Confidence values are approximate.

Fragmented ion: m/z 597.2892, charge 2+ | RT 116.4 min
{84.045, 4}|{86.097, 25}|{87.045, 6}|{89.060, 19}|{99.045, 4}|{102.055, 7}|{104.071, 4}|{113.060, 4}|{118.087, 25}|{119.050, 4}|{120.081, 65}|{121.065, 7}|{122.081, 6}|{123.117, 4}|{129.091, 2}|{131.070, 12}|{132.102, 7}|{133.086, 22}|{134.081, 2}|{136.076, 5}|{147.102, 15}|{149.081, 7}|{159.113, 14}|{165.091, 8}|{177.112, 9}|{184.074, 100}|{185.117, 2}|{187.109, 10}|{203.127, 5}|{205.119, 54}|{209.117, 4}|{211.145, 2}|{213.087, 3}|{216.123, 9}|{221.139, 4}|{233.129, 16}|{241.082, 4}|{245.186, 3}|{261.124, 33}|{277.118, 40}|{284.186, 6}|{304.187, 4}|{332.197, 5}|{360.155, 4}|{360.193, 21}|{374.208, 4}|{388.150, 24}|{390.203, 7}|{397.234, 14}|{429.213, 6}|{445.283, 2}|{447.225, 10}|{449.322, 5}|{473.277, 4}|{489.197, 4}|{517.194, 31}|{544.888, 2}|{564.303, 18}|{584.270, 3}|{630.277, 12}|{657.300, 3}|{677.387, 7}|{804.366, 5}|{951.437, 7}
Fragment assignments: y1+ +V = 118.087; y2+ +S = 205.119; y3+ +V = 304.187; y5+ +PY = 564.303; y6+ +L = 677.387; b2+ +[Gln->pyro-Glu]-QE = 241.082; b3+ +F = 388.150; b4+ +E = 517.194; b5+ +L = 630.277; y2-H2O+ = 187.109; a1+ = 84.045; a2+ = 213.087; a3+ = 360.155; a4+ = 489.197; int. PYV = 360.193; int. LPY = 374.208; int. FEL = 390.203; int. PYVS = 447.225; int. LPYV = 473.277; imm(L/I) = 86.097; imm(E) = 102.055; imm(F) = 120.081; imm(Y) = 136.076
Match: [Gln->pyro-Glu]-QEFELPYVSV, 99%
Share of listed intensity explained: 45%
Cleavages seen: 7 of 9
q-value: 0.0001
Source protein: Sorting nexin-17 (SNX17, Q15036)
Location: 180-189
Taxon: Homo sapiens
Order not fixed by the main ion series: Q1-E2, P6-Y7

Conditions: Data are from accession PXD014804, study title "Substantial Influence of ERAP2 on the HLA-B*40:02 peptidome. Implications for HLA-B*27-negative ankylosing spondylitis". Taxon: Homo sapiens. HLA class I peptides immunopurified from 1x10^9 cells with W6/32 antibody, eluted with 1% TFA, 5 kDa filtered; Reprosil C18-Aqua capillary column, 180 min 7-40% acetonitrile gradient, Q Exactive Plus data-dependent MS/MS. Conditions of this sample: strain: HMy2.C1R transfected with HLA-B*40:02; material: B lymphoblastoid cells; extract: HLA class I-bound peptides (W6/32 immunoaffinity, acid elution). Prep note: protease digestion skipped. The spectra were recorded with HCD fragmentation.